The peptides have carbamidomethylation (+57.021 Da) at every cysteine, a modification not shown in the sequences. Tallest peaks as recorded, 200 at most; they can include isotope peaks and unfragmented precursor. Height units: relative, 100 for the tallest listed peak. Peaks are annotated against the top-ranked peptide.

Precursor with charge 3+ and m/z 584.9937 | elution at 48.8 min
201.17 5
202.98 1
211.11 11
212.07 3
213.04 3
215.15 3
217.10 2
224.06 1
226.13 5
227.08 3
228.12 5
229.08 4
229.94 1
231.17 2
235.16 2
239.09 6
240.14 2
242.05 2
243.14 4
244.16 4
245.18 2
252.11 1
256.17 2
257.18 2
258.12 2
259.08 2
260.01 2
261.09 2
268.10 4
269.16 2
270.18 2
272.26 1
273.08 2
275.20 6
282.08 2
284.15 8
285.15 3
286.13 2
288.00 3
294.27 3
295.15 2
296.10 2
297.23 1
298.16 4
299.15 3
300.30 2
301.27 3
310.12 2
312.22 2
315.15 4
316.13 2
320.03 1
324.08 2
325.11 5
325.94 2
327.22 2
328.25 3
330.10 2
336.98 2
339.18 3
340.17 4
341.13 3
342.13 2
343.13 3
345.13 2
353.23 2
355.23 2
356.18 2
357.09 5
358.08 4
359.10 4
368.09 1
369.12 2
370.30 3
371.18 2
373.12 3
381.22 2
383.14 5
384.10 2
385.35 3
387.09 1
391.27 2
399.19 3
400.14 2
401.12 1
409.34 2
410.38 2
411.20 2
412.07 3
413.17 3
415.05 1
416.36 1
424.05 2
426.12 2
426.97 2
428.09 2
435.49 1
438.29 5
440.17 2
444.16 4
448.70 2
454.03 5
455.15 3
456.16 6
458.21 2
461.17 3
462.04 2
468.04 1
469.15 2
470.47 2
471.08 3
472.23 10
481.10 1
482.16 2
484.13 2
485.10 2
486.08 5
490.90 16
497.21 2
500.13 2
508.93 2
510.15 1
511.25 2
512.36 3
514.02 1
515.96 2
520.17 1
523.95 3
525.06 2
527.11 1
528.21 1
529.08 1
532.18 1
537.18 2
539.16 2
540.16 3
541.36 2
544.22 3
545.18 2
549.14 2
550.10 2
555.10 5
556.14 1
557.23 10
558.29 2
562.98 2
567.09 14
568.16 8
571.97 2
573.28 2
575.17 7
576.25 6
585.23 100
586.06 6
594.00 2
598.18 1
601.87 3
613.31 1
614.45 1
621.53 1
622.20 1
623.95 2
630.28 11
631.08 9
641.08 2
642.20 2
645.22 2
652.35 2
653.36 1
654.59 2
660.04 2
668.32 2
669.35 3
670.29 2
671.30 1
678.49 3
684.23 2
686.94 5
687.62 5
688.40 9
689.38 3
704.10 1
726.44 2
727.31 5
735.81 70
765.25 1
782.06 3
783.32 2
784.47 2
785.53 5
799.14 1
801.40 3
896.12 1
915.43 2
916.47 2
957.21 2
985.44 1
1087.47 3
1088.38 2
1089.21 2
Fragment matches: y2 +KK = 275.20 | y4 +NW = 575.17 | y5 +L = 688.40 | y11²⁺ = 630.28 | y13²⁺ +PI = 735.81 | y13³⁺ = 490.90 | b3 +LAV = 284.15 | b4 +P = 381.22 | y4-H2O = 557.23 | y5 13C = 689.38
Candidates:
1) LAVPIGDGDNLLNWKK [99%]
Mods: none
Chemical formula: C80H129N21O23
Mass error: +1.3 ppm
Share of listed intensity explained: 19%
Protein match: Uncharacterized protein YoeB (yoeB, O34841)
Position in protein: 116-131
Organism: Bacillus subtilis
Measured neutral mass: 1751.959 Da

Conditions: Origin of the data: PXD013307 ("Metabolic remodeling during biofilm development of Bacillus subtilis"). The sample analysed here came from Bacillus subtilis subsp. subtilis NCIB 3610 = ATCC 6051 = DSM 10. The protease here was trypsin. Fragmentation method: HCD. Fragment tolerance: 0.5 m/z.